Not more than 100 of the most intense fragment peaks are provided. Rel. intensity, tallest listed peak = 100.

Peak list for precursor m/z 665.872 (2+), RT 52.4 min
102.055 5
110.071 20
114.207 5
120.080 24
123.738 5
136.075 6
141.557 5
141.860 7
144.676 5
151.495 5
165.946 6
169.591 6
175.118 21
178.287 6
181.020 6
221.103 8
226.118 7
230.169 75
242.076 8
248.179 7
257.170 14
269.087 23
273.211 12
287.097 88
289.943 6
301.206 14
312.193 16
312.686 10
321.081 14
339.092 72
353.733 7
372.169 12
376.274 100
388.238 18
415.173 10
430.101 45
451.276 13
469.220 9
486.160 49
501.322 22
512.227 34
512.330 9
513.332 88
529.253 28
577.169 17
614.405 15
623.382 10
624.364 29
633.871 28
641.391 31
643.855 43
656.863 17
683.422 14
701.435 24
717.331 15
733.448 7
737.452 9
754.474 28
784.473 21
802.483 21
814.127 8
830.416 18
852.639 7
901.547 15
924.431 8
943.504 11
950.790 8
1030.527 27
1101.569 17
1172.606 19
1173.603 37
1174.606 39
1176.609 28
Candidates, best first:
1. [+229.1629]-ASLLSTPPC[+57.0215]R [99%]
Chemical formula: C54[13C]4H100N15[15N]O17S; Theoretical neutral mass: 1329.7278 Da; Bond coverage: 7 of 9; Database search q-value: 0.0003; Organism: Felis catus; Observed mass: 1329.729 Da; Order taken from the database: P7-C9
Ion assignments: 230.169 = intact tag, 512.227 = y4-NH3, 529.253 = y4, 1030.527 = y9, 701.435 = b5, 501.322 = b3, 784.473 = b6-H2O, 175.118 = y1, 802.483 = b6, 830.416 = y7, 388.238 = b2, 656.863 = prec-H2O²⁺, 717.331 = y6, 614.405 = b4, 301.206 = b1, 683.422 = b5-H2O, 273.211 = a1, 943.504 = y8, 415.173 = y3-NH3

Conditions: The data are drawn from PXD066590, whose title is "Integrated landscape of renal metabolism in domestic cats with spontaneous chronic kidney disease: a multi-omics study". The sample was obtained from Felis catus. Conditions of this sample: material: kidney cortex. Peptides were generated by digestion with trypsin. Recorded on Orbitrap Fusion Lumos.